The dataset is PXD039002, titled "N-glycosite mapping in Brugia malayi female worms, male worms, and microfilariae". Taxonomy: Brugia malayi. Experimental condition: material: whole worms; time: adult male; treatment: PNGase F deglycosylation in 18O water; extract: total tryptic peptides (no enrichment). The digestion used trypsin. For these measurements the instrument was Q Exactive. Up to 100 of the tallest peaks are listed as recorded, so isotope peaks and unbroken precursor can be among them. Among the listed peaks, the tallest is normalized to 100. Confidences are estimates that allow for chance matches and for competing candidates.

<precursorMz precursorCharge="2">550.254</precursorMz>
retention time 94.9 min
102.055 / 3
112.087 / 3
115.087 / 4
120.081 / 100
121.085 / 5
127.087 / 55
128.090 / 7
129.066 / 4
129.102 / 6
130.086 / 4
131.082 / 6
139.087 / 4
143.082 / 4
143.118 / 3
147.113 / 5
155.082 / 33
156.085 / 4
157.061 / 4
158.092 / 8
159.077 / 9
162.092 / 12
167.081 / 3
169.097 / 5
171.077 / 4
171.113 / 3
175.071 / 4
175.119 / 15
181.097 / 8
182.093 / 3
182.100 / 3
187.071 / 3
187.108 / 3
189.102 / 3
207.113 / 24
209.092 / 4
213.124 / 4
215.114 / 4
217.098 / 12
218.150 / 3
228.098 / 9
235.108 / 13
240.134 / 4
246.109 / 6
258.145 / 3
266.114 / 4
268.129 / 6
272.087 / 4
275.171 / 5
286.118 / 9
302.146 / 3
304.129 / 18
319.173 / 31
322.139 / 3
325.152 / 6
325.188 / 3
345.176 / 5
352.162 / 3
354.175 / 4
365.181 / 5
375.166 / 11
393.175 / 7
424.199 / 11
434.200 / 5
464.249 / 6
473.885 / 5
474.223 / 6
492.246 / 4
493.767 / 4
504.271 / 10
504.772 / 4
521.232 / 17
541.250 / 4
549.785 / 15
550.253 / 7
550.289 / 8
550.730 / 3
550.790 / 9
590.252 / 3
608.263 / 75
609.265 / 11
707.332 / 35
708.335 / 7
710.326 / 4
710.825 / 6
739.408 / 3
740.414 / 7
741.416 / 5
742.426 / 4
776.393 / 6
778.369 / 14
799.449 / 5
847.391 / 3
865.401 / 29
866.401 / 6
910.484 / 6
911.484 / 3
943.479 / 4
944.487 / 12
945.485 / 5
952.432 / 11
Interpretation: FSSAVSSDSGR 99%
Mods: none
Calculated mass: 1098.4942 Da
Share of listed intensity explained: 62%
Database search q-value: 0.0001
Order not fixed by the main ion series: S9-G10
Marked peaks: 175.119 is y1 +R | 319.173 is y3 +SG | 434.200 is y4 +D | 521.232 is y5 +S | 608.263 is y6 +S | 707.332 is y7 +V | 778.369 is y8 +A | 865.401 is y9 +S | 952.432 is y10 +S | 235.108 is b2 +FS | 322.139 is b3 +S | 393.175 is b4 +A | 492.246 is b5 +V | 158.092 is y1-17 | 215.114 is y2-17 | 302.146 is y3-17 | 590.252 is y6-18 | 847.391 is y9-18 | 424.199 is y9-18^2+ | 217.098 is b2-18 | 304.129 is b3-18 | 375.166 is b4-18 | 207.113 is a2 | 365.181 is a4 | 464.249 is a5 | 541.250 is precursor-18^2+ | 550.253 is precursor^2+ | 131.082 is int(SA-28) | 143.118 is int(AV-28) | 157.061 is int(SS-18) | 159.077 is int(SA) | 169.097 is int(VS-18) | 171.113 is int(AV) | 175.071 is int(SS) | 187.108 is int(VS) | 228.098 is int(SSA-18) | 240.134 is int(SAV-18) | 246.109 is int(SSA) | 258.145 is int(SAV) | 345.176 is int(SSAV) | 112.087 is immonium R-17 | 120.081 is immonium F | 121.085 is immonium F iso1 | 609.265 is y6 iso1 | 708.335 is y7 iso1 | 866.401 is y9 iso1